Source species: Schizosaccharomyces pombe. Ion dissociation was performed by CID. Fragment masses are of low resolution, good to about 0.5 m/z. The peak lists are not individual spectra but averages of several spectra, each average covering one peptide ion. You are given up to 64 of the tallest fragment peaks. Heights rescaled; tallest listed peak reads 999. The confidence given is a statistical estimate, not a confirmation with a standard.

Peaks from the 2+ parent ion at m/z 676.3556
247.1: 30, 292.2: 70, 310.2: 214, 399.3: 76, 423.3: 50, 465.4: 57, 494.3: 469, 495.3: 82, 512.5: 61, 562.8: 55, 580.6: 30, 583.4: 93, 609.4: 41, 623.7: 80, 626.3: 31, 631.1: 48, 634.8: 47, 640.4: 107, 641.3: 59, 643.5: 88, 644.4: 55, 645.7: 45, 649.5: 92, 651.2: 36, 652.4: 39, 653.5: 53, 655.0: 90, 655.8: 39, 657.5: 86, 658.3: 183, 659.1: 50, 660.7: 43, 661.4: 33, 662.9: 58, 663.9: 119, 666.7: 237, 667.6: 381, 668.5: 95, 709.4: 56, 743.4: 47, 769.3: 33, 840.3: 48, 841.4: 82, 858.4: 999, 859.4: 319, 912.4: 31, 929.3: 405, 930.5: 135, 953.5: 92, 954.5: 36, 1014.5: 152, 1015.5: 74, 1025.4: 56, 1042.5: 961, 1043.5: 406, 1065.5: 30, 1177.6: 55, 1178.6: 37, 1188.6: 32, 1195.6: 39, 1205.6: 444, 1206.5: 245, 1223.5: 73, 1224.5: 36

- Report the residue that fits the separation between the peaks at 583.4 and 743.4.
  Peak-to-peak difference 160.0; matches cysteine (C) with carbamidomethylation, residue mass 160.0.

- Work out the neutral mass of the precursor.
  In daltons, 1350.697, from (m/z − 1.00728) × 2.

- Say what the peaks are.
  310.2	y2 +YK
423.3	y3 +L
494.3	y4 +A
609.4	y5 +D
769.3	y6 +C[Carbamidomethyl]
953.5	y8 +LA
1195.6	y10 +LE
399.3	b3 +RLE
583.4	b5 +LA
743.4	b6 +C[Carbamidomethyl]
858.4	b7 +D
929.3	b8 +A
1042.5	b9 +L
1205.6	b10 +Y
1065.5	y9-NH3
841.4	b7-NH3
912.4	b8-NH3
1188.6	b10-NH3
1014.5	a9
667.6	parent-H2O²⁺
859.4	b7 isotope
954.5	y8 isotope
1043.5	b9 isotope
1206.5	b10 isotope

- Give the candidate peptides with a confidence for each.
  {"RLELAC[Carbamidomethyl]DALYK": "almost certain"}

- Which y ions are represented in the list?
  y2, y3, y4, y5, y6, y8 and y10.